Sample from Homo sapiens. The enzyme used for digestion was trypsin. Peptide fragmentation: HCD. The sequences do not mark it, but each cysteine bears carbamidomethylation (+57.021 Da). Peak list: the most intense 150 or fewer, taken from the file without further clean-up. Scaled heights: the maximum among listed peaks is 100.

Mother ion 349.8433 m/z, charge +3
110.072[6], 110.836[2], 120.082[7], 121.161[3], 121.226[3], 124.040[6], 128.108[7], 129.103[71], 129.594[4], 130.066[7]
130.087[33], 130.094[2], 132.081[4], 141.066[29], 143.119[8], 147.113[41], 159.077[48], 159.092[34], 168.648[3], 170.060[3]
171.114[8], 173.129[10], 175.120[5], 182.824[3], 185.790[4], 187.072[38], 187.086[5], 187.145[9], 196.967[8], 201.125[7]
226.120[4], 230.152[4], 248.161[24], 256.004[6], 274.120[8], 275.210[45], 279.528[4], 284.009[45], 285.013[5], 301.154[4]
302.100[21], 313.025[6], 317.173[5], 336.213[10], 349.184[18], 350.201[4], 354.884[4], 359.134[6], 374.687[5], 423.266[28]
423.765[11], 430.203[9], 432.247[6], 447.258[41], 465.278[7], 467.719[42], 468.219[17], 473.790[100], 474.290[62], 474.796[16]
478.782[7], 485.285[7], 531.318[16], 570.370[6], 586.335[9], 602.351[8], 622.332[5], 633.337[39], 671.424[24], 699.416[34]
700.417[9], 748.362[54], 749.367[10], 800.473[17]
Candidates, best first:
  IGEDWGDKK, high, 99%
Modified residues: none; Elemental formula: C46H70N12O16; Calculated mass: 1046.5033 Da; Precursor mass error: +4.6 ppm; Order taken from the database: G6-D7
Explained peaks:
y1-H2O 129.103
y6 748.362
y2 275.210
y8^2 467.719
y1 147.113
y4 447.258
y5 633.337
Imm-W 159.092
y1-NH3 130.087
GED internal 302.100
y8^2 M+1 468.219
y6 M+1 749.367
y7-H2O^2 430.203
b2 171.114
a2 143.119
DWG internal 359.134
y6^2 374.687
y5^2 317.173
GDK internal 301.154
y2-NH3^2 129.594